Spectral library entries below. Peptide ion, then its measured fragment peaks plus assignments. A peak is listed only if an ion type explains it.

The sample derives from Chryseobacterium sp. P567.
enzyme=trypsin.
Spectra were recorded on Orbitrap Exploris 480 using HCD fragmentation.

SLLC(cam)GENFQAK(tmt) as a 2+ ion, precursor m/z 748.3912
120.081 45 imm(F)
133.043 229 imm(C(cam))
173.128 692 a2
201.123 757 b2
218.059 149 int(C(cam)G)
230.170 289 intact tag
246.127 60 int(LC(cam)-CO)
274.122 148 int(LC(cam))
296.197 59 b3-H2O
301.114 44 int(GEN)
314.208 190 b3
331.144 51 int(LC(cam)G)
347.102 245 int(C(cam)GE)
376.276 688 y1
447.313 999 y2
460.186 52 int(LC(cam)GE)
461.144 108 int(C(cam)GEN)
557.361 77 y3-H2O
558.344 189 y3-NH3
575.371 765 y3
722.439 581 y4
819.455 86 y5-NH3
836.481 527 y5
965.523 152 y6
1005.519 107 y7-NH3
1022.545 610 y7
1165.548 76 y8-NH3
1182.576 374 y8
1295.662 70 y9
Confidence in the match: secure, 99%

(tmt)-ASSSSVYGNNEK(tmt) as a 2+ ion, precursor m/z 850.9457
230.170 999 intact tag
273.212 178 a1
301.207 341 b1
376.275 476 y1
388.240 188 b2
447.277 89 a3
475.271 140 b3
505.321 86 y2
562.300 154 b4
619.359 146 y3
649.334 416 b5
716.379 65 y4-NH3
720.410 153 a6
730.390 110 b6-H2O
733.407 126 y4
748.404 454 b6
790.424 435 y5
841.936 277 prec-H2O++
842.435 334 prec-NH3++
911.462 220 b7
953.485 458 y6
968.488 142 b8
1052.550 114 y7
1139.579 129 y8
1226.618 115 y9
1313.656 114 y10
1325.617 97 b11
1400.685 262 y11
Confidence in the match: secure, 99%

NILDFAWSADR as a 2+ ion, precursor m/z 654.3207
120.081 134 imm(F)
158.092 27 y1-NH3
159.091 88 imm(W)
175.119 244 y1
200.139 999 a2
228.134 229 b2
229.118 27 int(LD)
273.119 31 y2-NH3
334.140 30 int(DFA)
341.218 30 b3
361.184 30 y3
376.186 32 int(LDF)
431.188 27 y4-NH3
447.225 25 int(LDFA)
448.214 91 y4
617.265 35 y5-NH3
634.294 154 y5
705.331 164 y6
852.398 324 y7
967.425 323 y8
1062.495 32 y9-H2O
1080.509 462 y9
Confidence in the match: secure, 99%

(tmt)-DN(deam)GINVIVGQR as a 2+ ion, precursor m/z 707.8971
158.092 57 y1-NH3
175.119 271 y1
230.170 411 intact tag
343.172 63 y3-NH3
345.197 239 b1
360.199 75 y3
442.241 75 y4-NH3
459.267 54 y4
460.224 998 b2
698.887 66 prec-H2O++
744.372 195 b5
843.440 222 b6
955.568 999 y9
1070.591 225 y10
Confidence in the match: secure, 99%